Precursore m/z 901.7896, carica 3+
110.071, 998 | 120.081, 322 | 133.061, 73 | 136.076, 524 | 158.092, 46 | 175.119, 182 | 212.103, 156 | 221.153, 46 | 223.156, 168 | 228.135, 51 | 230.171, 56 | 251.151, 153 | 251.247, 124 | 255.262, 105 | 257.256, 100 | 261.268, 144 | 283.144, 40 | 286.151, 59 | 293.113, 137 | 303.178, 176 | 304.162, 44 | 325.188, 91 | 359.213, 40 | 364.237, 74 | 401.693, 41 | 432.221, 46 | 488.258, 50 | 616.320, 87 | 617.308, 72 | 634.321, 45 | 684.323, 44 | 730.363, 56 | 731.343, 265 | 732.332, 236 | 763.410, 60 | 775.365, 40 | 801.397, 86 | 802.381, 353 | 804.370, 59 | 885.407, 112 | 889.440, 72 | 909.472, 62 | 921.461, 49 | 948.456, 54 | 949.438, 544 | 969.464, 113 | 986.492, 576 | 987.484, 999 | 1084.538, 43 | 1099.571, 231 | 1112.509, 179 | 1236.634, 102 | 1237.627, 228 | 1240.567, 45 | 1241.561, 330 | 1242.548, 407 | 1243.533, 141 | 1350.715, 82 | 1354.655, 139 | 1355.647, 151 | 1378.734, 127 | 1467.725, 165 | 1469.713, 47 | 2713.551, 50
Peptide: [+229.1629]-EQ[+0.9840]QN[+0.9840]AFYEILHLPNLTEEQR
Match confidence: about even, 60%
Runners-up: [+229.1629]-EQ[+0.9840]Q[+0.9840]NAFYEILHLPNLTEEQR (less likely, 35%)
Localization is not certain.
Protein match: Immunoglobulin G-binding protein A (spa, P38507)
Location: 277-296
Organism: Staphylococcus aureus
Neutral mass: 2702.347 Da
Ion assignments for the first candidate:
175.119 y1
303.178 y2
432.221 y3
889.440 y7
986.492 y8
1099.571 y9
1236.634 y10
359.213 b1
488.258 b2
616.320 b3
731.343 b4
802.381 b5
949.438 b6
1112.509 b7
1241.561 b8
1354.655 b9
1467.725 b10
158.092 y1-NH3
286.151 y2-NH3
969.464 y8-NH3
212.103 int. PN
223.156 int. LH-CO
228.135 int. NL
251.151 int. LH
293.113 int. YE
325.188 int. LPN
364.237 int. ILH
684.323 int. PNLTEE
110.071 imm. H
120.081 imm. F
136.076 imm. Y
230.171 tag ion
1355.647 b9 M+1

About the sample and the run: Source species: Mus musculus. Sample conditions: material: small intestinal organoids. Proteolysis was carried out with trypsin. Instrument = Orbitrap Exploris 480.